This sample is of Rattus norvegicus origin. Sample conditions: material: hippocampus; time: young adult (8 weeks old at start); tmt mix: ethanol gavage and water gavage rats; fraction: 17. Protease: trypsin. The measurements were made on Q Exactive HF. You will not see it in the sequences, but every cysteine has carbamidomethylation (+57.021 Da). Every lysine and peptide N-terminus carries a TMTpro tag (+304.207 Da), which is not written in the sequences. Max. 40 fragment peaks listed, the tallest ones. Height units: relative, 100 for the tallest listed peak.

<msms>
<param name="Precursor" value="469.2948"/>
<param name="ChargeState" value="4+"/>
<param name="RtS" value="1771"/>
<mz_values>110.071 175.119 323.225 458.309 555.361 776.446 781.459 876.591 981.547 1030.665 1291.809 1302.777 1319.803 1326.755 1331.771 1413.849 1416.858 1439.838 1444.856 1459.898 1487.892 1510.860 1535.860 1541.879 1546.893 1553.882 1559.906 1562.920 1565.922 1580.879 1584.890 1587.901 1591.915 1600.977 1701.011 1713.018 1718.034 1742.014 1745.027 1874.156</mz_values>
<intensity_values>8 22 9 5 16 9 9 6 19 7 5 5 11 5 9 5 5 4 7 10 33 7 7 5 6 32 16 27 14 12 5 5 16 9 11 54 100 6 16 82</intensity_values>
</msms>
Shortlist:
- RKPGAGGSPALVR [99%]
Mods: only the fixed ones
Chemical formula: C70[13C]14H146N22[15N]4O21
Theoretical neutral mass: 1873.1507 Da
Bond coverage: 7 of 12
Organism: Rattus norvegicus
Peak identities: 175.119 (y1) | 458.309 (y4) | 555.361 (y5) | 876.591 (b2-NH3) | 981.547 (y11) | 1030.665 (b4-NH3) | 1291.809 (a8) | 1302.777 (b8-NH3) | 1319.803 (b8) | 1413.849 (y12) | 1416.858 (b9) | 1459.898 (a10) | 1487.892 (b10) | 1600.977 (b11) | 1874.156 (precursor)